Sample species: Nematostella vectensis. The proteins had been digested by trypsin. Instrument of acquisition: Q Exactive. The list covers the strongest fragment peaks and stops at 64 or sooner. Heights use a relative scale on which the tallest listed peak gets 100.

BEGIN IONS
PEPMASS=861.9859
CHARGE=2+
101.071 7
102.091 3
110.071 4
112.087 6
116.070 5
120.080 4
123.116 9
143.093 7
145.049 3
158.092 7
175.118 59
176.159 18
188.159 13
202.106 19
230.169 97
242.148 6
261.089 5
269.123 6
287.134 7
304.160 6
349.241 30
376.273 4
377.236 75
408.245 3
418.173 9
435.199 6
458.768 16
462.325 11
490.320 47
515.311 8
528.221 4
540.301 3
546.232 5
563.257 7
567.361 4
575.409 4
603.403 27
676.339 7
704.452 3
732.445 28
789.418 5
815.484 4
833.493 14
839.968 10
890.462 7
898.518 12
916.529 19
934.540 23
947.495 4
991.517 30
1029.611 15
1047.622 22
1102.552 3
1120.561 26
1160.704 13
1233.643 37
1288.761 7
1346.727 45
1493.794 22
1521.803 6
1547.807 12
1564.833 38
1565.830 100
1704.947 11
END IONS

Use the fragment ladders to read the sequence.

Neutral mass 1721.957 Da (precursor m/z 861.9859, 2+).

Here is the y series, read from the C-terminus and starting from water plus a proton (19.018):
y1 175.118: +156.100 = R
y2 304.160: +129.042 = E
y3 435.199: +131.039 = M
y4 563.257: +128.058 = Q
y5 676.339: +113.082 = L/I
y6 789.418: +113.079 = L/I
y7 890.462: +101.044 = T
y8 991.517: +101.055 = T
y9 1120.561: +129.044 = E
y10 1233.643: +113.082 = L/I
y11 1346.727: +113.084 = L/I
The gap from the last y ion to the whole peptide (MH+) is 376.24, which corresponds to F with the terminal +229.16

b ladder, starting at 1.007 for a proton, read from the N-terminus:
b1 377.236: +376.229 = F with the terminal +229.16
b2 490.320: +113.084 = L/I
b3 603.403: +113.083 = L/I
b4 732.445: +129.042 = E
b5 833.493: +101.048 = T
b6 934.540: +101.047 = T
b7 1047.622: +113.082 = L/I
b8 1160.704: +113.082 = L/I
b9 1288.761: +128.057 = Q
The last b ion falls 416.19 short of MH+ minus water, which corresponds to an unread stretch

The matched peptide is [TMT6plex]-FLLETTLLQMER, calculated mass 1721.959 Da. The masses do not tell L from I, so that choice is not read from the ladders.

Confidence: 99%
Fragment ions: 175.118 is y1, 304.160 is y2, 435.199 is y3, 563.257 is y4, 676.339 is y5, 789.418 is y6, 890.462 is y7, 991.517 is y8, 1120.561 is y9, 1233.643 is y10, 1346.727 is y11, 377.236 is b1, 490.320 is b2, 603.403 is b3, 732.445 is b4, 833.493 is b5, 934.540 is b6, 1047.622 is b7, 1160.704 is b8, 1288.761 is b9, 158.092 is y1-NH3, 287.134 is y2-NH3, 418.173 is y3-NH3, 546.232 is y4-NH3, 1102.552 is y9-H2O, 815.484 is b5-H2O, 916.529 is b6-H2O, 1029.611 is b7-H2O, 349.241 is a1, 462.325 is a2, 575.409 is a3, 704.452 is a4, 242.148 is internal-LQ, 261.089 is internal-ME, 101.071 is Imm-Q, 112.087 is Imm-R-NH3, 120.080 is Imm-F, 230.169 is cleaved tag